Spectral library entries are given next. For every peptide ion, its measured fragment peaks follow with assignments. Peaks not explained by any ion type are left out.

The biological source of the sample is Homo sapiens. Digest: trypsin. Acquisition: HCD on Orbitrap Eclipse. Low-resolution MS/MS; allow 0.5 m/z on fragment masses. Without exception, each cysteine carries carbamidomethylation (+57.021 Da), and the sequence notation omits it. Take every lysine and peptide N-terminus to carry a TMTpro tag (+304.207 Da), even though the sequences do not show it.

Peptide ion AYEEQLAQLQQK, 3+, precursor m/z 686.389
376.3 15 b1
399.3 32 b4 2+
451.4 50 y1
452.4 6 y1 isotope
463.3 33 b5 2+
519.8 26 b6 2+
539.4 17 b2
555.3 6 b7 2+
561.5 7 y2-H2O
562.4 15 y2-NH3
579.5 53 y2
640.4 5 a3
668.5 40 b3
669.4 8 b3 isotope
675.9 5 b9 2+
689.6 6 y3-H2O
690.5 23 y3-NH3
691.5 5 y3-NH3 isotope
707.6 36 y3
797.5 27 b4
798.5 7 b4 isotope
820.6 22 y4
821.6 5 y4 isotope
897.6 6 a5
907.6 4 b5-H2O
925.6 100 b5
926.6 20 b5 isotope
948.7 11 y5
1019.8 5 y6
1021.7 5 b6-NH3
1038.7 19 b6
1039.7 6 b6 isotope
1109.7 18 b7
1110.8 10 b7 isotope
1237.8 9 b8
1238.8 4 b8 isotope
Confidence: 0.99

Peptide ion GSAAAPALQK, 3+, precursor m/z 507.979
347.1 8 y3 2+
380.3 10 b6 2+
431.1 20 y5 2+
451.4 57 y1
520.4 31 b3
521.4 4 b3 isotope
562.5 25 y2-NH3
579.5 42 y2
580.3 3 y2 isotope
591.4 93 b4
592.4 9 b4 isotope
662.5 100 b5
663.4 27 b5 isotope
692.6 26 y3
693.6 4 y3 isotope
763.6 14 y4
830.6 22 b7
831.7 5 b7 isotope
860.7 13 y5
Confidence: 0.99

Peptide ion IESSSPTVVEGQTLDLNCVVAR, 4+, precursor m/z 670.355
229.2 26 y2-NH3
246.2 27 y2
345.3 34 y3
418.4 33 b1
444.4 31 y4
530.5 31 y9 2+
547.5 31 b2
586.4 59 y5-H2O
604.5 61 y5
616.5 14 b3-H2O
634.5 22 b3
701.4 14 y6-NH3
718.5 95 y6
721.5 43 b4
722.4 16 b4 isotope
790.5 29 b5-H2O
808.6 67 b5
831.6 48 y7
936.3 14 y17 2+
946.7 100 y8
947.6 35 y8 isotope
1059.7 31 y9
1060.9 14 y9 isotope
1160.9 19 y10
1204.9 18 b9
Confidence: 0.99

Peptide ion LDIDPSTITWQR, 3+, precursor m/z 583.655
286.2 9 y2-NH3
303.3 6 y2
390.4 3 a1
418.3 15 b1
472.4 4 y3-NH3
489.3 19 y3
490.3 2 y3 isotope
494.9 6 y8 2+
533.4 75 b2
590.4 54 y4
618.5 3 a3
646.5 27 b3
647.5 3 b3 isotope
703.5 31 y5
704.4 8 y5 isotope
761.5 100 b4
762.5 14 b4 isotope
804.6 37 y6
805.5 5 y6 isotope
891.6 34 y7
892.6 7 y7 isotope
945.7 4 b6
988.7 38 y8
989.8 7 y8 isotope
1028.7 9 b7-H2O
Confidence: 0.99

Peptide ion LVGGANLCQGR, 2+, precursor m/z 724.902
390.3 21 a1
418.3 99 b1
503.2 11 y4-NH3
517.5 26 b2
633.4 19 y5
747.6 19 y6
816.6 38 b6
875.5 13 y8
932.6 100 y9
1031.6 75 y10
1032.5 25 y10 isotope
1217.8 25 b9
1274.9 23 b10
1275.7 16 b10 isotope
Confidence: 0.99